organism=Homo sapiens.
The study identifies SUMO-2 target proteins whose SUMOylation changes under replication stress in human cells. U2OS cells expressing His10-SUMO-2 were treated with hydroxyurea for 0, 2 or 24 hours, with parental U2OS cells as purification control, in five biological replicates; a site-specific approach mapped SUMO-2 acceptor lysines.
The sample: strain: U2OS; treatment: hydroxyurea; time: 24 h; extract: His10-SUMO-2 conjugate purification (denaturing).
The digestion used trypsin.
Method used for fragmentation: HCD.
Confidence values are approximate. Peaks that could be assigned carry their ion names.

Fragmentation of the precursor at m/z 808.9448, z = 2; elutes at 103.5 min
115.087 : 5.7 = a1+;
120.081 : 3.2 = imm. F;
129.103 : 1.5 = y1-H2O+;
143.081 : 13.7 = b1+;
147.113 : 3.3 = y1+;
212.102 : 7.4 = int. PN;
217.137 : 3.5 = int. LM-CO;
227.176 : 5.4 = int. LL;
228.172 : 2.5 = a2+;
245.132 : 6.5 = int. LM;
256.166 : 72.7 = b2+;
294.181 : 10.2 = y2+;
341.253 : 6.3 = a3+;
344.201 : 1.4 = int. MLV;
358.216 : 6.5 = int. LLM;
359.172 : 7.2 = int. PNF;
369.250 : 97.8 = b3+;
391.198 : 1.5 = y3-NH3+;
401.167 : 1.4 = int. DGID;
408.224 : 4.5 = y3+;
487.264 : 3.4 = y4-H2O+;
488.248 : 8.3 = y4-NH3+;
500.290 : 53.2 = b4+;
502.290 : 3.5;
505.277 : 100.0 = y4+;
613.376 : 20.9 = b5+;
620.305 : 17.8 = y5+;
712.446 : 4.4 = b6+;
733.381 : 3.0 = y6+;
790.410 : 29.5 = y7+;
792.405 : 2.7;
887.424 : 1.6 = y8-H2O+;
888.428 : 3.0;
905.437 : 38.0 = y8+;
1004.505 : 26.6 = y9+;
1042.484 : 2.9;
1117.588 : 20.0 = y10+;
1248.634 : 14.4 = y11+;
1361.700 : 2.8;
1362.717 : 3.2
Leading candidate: [+43.0058]-VLLMLVDGIDPNFK - almost certain, 99%
Modified residues: carbamylation on the N-terminus; Elemental formula: C74H121N17O21S; Explained intensity: 97%; Protein: Histone-lysine N-methyltransferase EHMT1 (EHMT1, Q9H9B1); Position in protein: 754-767; Organism: Homo sapiens; Residues the ladder does not order: none